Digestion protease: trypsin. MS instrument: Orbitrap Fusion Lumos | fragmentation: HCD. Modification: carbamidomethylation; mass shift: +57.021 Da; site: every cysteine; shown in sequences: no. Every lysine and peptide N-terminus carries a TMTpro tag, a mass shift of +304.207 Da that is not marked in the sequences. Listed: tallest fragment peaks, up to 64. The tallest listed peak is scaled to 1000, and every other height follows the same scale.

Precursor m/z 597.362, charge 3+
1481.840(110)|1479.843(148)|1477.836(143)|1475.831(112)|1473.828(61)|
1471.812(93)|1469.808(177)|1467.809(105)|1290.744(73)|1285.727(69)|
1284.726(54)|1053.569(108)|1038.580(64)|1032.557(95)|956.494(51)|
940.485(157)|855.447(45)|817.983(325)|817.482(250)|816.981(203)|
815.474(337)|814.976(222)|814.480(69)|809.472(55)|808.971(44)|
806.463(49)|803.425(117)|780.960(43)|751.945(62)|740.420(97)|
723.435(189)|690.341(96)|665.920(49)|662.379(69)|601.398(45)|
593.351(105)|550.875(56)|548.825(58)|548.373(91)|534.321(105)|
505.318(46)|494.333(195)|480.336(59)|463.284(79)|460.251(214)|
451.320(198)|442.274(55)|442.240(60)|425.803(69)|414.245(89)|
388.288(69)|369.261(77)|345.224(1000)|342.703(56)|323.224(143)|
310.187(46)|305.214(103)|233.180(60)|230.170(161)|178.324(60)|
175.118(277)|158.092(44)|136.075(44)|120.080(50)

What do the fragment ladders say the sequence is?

The precursor's neutral mass is 1789.064 Da, given m/z 597.362 and charge 3+.

y ladder (C-terminus first), start = water + proton (19.018):
y1 175.118: +156.100 = R
y3 345.224: +170.106 = possibly A + V, or G + L/I
y4 460.251: +115.027 = a gap consistent with D
y6 690.341: +230.090 = possibly E + T, or M + V
y7 803.425: +113.084 = L/I
y8 940.485: +137.060 = H
y9 1053.569: +113.084 = L/I
The last y ion falls 736.50 short of MH+, which corresponds to K(+304.21) with the terminal +304.21

Putting the steps together: KLHL[230.090][115.027][170.106]R. This is not a full sequence. Each L may be isoleucine.

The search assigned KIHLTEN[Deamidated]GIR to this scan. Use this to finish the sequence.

TE accounts for the 230.090 gap (calc. 230.090).
N[Deamidated] accounts for the 115.027 gap (calc. 115.027).
GI accounts for the 170.106 gap (calc. 170.106).
Whole peptide: calculated 1789.071 Da, measured 1789.064.

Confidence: confident
Marked peaks:
mz,ion
158.092,y(1)-NH3
175.118,y(1)
305.214,whole tag
345.224,y(3)
369.261,b(1)^2+
425.803,b(2)^2+
442.240,y(4)-H2O
460.251,y(4)
494.333,b(3)^2+
550.875,b(4)^2+
601.398,b(5)^2+
665.920,b(6)^2+
690.341,y(6)
723.435,b(7)^2+
751.945,b(8)^2+
803.425,y(7)
940.485,y(8)
1053.569,y(9)